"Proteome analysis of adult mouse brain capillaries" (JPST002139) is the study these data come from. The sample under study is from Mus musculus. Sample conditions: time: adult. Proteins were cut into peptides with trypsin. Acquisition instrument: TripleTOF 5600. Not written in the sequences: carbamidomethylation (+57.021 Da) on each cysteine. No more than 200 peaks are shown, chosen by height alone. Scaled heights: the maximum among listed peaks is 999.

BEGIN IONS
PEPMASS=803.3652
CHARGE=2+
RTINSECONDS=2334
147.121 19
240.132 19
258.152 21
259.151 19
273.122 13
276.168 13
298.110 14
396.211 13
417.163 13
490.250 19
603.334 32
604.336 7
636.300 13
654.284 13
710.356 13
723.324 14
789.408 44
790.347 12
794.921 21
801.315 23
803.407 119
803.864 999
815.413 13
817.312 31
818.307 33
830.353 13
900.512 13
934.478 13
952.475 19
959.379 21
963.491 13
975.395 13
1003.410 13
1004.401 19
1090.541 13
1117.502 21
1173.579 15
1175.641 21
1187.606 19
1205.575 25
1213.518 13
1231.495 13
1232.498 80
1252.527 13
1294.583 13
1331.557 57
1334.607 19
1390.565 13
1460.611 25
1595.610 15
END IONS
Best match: SGQEDHYWLDVEK
Assignment confidence: 0.99
Calculated mass: 1604.7107 Da
Error: +3.2 ppm
Explained intensity: 10%
Bonds covered: 6 of 12
Source protein: Aminopeptidase N (Anpep, P97449)
Protein positions: 593-605
Peak annotations:
ion	m/z
y4	490.25
y5	603.33
y6	789.41
y7	952.48
b3	273.12
b7	817.31
b8	1003.41
b10	1231.50
y7-H2O	934.48
a8	975.40
y5 13C	604.34